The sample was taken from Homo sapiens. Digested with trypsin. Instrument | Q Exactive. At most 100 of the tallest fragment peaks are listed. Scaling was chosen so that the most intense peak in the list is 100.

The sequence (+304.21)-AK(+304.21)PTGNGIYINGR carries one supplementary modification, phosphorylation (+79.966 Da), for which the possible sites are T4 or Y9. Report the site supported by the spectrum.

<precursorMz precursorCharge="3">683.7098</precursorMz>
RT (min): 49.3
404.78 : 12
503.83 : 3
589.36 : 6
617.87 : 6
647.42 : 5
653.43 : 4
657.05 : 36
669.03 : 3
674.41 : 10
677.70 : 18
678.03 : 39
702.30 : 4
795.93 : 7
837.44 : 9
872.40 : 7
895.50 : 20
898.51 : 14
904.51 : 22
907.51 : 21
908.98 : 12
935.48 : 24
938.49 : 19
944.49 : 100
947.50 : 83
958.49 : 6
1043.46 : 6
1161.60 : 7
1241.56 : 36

There is a fit between b6(2+) at 589.36, b8(2+) at 674.41 and y7 at 872.40 and Y9, and none between b6(2+) at 589.36, b8(2+) at 674.41 and y7 at 872.40 and T4. So it is Y9: (+304.21)-AK(+304.21)PTGNGIY(+79.97)INGR.

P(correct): 0.99
Explained peaks: b2(2+) at 404.78 | b4(2+) at 503.83 | b6(2+) at 589.36 | b7(2+) at 617.87 | b8(2+) at 674.41 | precursor-H2O(3+) at 677.70 | precursor-NH3(3+) at 678.03 | y5 at 702.30 | b9(2+) at 795.93 | y12(2+) at 837.44 | y7 at 872.40 | y9 at 1043.46 | y11 at 1241.56